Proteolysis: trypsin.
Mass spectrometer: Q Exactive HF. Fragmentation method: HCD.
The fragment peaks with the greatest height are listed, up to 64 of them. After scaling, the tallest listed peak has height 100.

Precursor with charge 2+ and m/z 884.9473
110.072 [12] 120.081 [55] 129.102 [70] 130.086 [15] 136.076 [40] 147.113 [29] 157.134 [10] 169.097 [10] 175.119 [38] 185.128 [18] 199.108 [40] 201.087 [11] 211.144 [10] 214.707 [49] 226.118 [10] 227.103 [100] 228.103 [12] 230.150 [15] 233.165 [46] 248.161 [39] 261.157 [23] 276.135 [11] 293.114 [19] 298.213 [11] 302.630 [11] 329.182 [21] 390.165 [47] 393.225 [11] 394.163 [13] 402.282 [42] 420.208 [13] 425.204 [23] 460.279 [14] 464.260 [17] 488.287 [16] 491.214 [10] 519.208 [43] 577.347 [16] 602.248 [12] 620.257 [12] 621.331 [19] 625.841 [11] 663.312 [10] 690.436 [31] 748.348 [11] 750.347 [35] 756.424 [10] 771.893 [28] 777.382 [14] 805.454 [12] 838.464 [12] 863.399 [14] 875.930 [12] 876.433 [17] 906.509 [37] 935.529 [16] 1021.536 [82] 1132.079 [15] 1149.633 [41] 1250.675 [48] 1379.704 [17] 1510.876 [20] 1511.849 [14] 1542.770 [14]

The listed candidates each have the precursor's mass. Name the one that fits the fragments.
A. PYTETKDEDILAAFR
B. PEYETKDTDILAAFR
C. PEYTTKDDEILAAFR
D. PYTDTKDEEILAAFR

Option B.

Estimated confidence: confident
Fragment matches: 227.103 = b2, 1021.536 = y9, 120.081 = imm F, 1250.675 = y11, 390.165 = b3, 519.208 = b4, 1149.633 = y10, 199.108 = a2, 136.076 = imm Y, 175.119 = y1, 906.509 = y8, 690.436 = y6, 771.893 = y13 2+, 293.114 = internal EY, 185.128 = internal LA, 1379.704 = y12, 876.433 = p-NH3 2+, 464.260 = y4, 577.347 = y5, 230.150 = internal TK, 1542.770 = y13, 394.163 = internal YET, 805.454 = y7, 602.248 = b5-H2O, 875.930 = p-H2O 2+, 620.257 = b5, 393.225 = y3, 748.348 = b6, 298.213 = internal ILA, 625.841 = y11 2+, 491.214 = a4, 157.134 = internal LA-CO